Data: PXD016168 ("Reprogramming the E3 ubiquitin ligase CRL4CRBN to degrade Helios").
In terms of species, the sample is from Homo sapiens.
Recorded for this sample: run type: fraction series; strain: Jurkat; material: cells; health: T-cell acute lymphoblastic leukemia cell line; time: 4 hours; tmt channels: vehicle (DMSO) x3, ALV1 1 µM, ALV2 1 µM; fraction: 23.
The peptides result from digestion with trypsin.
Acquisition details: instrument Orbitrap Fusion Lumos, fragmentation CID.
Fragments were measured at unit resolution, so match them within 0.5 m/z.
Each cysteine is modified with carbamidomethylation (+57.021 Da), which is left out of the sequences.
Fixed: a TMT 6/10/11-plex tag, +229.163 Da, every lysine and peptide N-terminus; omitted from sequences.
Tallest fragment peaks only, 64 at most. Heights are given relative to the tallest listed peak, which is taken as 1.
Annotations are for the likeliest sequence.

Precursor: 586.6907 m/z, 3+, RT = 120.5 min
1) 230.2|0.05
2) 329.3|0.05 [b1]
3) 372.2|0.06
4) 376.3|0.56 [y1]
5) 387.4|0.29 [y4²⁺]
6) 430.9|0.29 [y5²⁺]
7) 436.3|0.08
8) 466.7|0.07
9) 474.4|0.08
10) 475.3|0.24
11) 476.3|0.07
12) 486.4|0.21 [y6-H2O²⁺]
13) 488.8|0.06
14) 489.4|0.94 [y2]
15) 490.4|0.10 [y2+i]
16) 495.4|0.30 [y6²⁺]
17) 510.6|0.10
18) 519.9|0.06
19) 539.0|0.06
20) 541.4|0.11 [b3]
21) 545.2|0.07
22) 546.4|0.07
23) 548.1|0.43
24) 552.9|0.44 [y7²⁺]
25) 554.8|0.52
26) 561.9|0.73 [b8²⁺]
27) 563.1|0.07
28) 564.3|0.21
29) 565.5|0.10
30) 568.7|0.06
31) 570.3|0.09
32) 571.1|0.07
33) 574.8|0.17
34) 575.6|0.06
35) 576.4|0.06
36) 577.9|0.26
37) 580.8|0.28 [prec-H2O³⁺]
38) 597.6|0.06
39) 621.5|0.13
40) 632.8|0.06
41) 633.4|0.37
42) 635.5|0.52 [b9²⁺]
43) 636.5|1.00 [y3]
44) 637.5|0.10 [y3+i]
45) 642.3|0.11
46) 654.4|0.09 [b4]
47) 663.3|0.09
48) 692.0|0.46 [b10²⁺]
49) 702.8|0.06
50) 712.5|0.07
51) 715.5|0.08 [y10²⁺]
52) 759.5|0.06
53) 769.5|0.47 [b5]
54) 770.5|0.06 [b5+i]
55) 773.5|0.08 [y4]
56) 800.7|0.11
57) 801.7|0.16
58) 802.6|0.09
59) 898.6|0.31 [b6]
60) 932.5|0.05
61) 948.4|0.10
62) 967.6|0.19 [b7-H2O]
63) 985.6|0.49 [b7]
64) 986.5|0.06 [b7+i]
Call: VVIIDESHFLK (prob. 99%)
PTMs: only the fixed ones
Formula: C77[13C]8H138N16[15N]2O21
Calculated monoisotopic mass: 1757.0493 Da
Share of listed intensity explained: 64%
Cleavages seen: 9 of 10
Species: Homo sapiens
Measured neutral mass: 1757.050 Da
Stretches of unproven order: V2-I3